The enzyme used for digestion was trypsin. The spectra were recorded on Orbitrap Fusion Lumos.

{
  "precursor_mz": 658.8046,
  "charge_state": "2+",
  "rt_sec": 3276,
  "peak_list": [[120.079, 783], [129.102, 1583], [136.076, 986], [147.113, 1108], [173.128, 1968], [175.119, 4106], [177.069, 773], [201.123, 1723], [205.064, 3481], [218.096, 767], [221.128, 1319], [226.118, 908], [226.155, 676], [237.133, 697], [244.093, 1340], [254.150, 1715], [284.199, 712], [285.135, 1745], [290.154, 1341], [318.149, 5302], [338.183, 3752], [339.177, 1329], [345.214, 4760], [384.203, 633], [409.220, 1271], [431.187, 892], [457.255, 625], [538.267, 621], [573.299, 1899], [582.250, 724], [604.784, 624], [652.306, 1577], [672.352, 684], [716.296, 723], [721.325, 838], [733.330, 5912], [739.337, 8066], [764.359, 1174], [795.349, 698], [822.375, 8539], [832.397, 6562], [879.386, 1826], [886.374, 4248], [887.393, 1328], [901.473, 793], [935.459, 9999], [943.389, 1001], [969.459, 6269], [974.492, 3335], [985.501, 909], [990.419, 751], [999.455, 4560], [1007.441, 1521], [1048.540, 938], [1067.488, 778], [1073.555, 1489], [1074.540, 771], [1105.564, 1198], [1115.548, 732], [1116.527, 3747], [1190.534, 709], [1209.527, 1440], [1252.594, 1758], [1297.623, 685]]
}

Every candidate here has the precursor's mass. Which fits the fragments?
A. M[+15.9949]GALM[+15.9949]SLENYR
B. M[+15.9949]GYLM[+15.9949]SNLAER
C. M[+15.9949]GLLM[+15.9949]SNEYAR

M[+15.9949]GLLM[+15.9949]SNEYAR, choice C.

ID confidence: 0.99
Ions assigned:
136.076: immonium Y
175.119: y1+
177.069: a2+
205.064: b2+
254.150: b3-CH4SO+
284.199: int. GLL
290.154: a3+
318.149: b3+
409.220: y3+
538.267: y4+
652.306: y5+
721.325: y6-H2O+
739.337: y6+
822.375: y7-CH4SO+
886.374: y7+
935.459: y8-CH4SO+
999.455: y8+
1048.540: y9-CH4SO+
1105.564: y10-CH4SO+